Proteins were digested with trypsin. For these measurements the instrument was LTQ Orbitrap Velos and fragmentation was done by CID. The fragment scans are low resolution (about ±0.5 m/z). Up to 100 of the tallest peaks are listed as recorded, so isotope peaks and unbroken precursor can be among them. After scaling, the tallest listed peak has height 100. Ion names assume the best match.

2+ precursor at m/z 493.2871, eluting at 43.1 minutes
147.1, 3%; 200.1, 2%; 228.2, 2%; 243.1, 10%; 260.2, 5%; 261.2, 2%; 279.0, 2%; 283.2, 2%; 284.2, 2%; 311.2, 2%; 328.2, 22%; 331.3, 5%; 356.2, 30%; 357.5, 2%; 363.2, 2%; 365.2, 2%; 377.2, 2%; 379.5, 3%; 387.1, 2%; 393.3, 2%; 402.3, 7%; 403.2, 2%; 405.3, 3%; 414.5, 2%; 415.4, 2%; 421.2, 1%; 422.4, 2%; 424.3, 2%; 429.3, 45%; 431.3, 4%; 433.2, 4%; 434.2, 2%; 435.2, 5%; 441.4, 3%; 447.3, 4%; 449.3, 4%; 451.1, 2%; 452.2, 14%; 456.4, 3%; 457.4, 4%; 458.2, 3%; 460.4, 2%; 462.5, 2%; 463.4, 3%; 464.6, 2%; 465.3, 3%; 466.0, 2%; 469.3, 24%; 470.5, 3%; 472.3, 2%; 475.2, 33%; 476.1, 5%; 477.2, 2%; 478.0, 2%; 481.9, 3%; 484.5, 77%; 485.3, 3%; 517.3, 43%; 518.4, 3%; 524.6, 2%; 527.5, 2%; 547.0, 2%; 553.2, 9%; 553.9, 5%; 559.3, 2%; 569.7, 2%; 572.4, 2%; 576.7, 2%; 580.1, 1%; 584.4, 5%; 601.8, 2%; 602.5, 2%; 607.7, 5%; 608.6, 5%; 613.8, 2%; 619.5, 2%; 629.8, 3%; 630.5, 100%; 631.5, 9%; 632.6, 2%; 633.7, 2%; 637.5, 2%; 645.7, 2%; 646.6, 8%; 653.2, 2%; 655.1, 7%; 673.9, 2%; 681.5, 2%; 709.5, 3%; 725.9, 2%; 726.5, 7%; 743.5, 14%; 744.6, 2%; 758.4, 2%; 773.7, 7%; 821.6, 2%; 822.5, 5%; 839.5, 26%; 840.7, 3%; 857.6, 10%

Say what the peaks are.
y6 at 630.5, precursor-18^2 at 484.5, y8^2 at 429.3, y5 at 517.3, b4 at 356.2, b9 at 839.5, b5 at 469.3, a4 at 328.2, y7 at 743.5, b5-17 at 452.2, y8 at 857.6, b3 at 243.1, y6 13C at 631.5, y4 at 402.3, b6 at 584.4, y2 at 260.2, y3 at 331.3, b9-17 at 822.5, b5 13C at 470.5, b9 13C at 840.7, y5 13C at 518.4, y1 at 147.1, y4 13C at 403.2, y7 13C at 744.6

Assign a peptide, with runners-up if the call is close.
GANLLDAAIK
Posterior probability: 99%
Not ruled out: none close

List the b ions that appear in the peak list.
b3, b4, b5, b6 and b9.